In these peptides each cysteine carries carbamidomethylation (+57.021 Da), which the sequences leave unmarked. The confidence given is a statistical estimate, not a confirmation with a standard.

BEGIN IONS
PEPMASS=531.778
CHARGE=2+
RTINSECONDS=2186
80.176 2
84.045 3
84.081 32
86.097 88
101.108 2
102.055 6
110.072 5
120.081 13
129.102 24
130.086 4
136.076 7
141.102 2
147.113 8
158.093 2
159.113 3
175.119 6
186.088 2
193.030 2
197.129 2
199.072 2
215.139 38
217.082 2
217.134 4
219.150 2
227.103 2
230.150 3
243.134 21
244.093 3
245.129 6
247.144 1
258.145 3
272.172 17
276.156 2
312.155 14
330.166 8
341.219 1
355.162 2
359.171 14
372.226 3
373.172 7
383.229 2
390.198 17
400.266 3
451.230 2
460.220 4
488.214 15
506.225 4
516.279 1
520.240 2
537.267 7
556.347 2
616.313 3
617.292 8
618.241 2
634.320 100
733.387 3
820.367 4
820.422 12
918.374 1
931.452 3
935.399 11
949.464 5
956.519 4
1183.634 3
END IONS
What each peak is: y5 at 634.320 | immonium L/I at 86.097 | a2 at 215.139 | immonium K-NH3 at 84.081 | y1-H2O at 129.102 | b2 at 243.134 | y3 at 390.198 | int(PFNE) at 488.214 | b3-H2O at 312.155 | int(PFN) at 359.171 | immonium F at 120.081 | y7 at 820.422 | y1 at 147.113 | b3 at 330.166 | y5-NH3 at 617.292 | y4 at 537.267 | y3-NH3 at 373.172 | int(PF) at 245.129 | immonium E at 102.055 | y8 at 949.464 | int(PF-CO) at 217.134 | y1-NH3 at 130.086 | y5-H2O at 616.313 | y8-H2O at 931.452 | y2-H2O at 258.145 | y6 at 733.387 | int(NE) at 244.093 | immonium E-H2O at 84.045 | y2 at 276.156 | int(ES) at 217.082 | int(ES-H2O) at 199.072 | int(VP) at 197.129 | immonium K at 101.108 | y4-NH3 at 520.240
Possible sequences:
* IESVPFNEK - 0.99
Modifications: none
Calculated monoisotopic mass: 1061.5393 Da
Matched intensity: 82%
Cleavages seen: 8 of 8
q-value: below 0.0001
From protein: Uncharacterized protein (FUT82_11700, A0A0B7GUJ0)
Neutral mass: 1061.541 Da

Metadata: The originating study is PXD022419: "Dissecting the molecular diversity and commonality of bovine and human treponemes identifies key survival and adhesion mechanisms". Experimental condition: organism: Treponema phagedenis; material: cell pellet. Digestion protease: trypsin. These spectra were measured on Q Exactive.